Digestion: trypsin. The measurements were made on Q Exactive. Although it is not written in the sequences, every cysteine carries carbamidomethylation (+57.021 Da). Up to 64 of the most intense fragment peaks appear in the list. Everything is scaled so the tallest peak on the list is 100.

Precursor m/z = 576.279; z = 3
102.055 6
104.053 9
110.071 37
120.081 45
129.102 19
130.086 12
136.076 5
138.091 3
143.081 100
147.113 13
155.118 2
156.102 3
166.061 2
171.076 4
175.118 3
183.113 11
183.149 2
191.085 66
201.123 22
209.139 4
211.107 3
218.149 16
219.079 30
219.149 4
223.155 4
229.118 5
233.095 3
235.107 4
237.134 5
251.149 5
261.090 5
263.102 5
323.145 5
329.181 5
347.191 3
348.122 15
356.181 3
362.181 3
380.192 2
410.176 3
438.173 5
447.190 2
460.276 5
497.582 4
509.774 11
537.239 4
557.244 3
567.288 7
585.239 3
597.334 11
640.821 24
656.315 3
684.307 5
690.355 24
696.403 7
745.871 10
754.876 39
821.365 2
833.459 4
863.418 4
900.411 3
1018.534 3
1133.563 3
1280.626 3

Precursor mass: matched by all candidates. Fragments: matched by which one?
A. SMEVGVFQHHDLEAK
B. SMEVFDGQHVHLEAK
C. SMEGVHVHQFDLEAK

Choice B (SMEVFDGQHVHLEAK). Matched fragment ions of the b and y series: 11 for A, 18 for B and 8 for C.

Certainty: high
Fragment matches: {"102.055": "imm E", "104.053": "imm M", "110.071": "imm H", "120.081": "imm F", "129.102": "y1-H2O", "130.086": "y1-NH3", "147.113": "y1", "191.085": "a2", "201.123": "y2-NH3", "209.139": "int(HV-CO)", "211.107": "int(EV-H2O)", "218.149": "y2", "219.079": "b2", "223.155": "int(HL-CO)", "229.118": "int(EV)", "233.095": "int(ME-CO)", "235.107": "int(FD-CO)", "237.134": "int(HV)", "251.149": "int(HL)", "261.090": "int(ME)", "263.102": "int(FD)", "323.145": "int(GQH)", "329.181": "y3-H2O", "347.191": "y3", "348.122": "b3", "362.181": "int(HLE-H2O)", "380.192": "int(HLE)", "438.173": "int(DGQH)", "447.190": "b4", "460.276": "y4", "509.774": "y9++", "567.288": "y10++", "597.334": "y5", "640.821": "y11++", "690.355": "y12++", "696.403": "y6", "745.871": "y13-H2O++", "754.876": "y13++", "833.459": "y7", "1018.534": "y9", "1133.563": "y10", "1280.626": "y11"}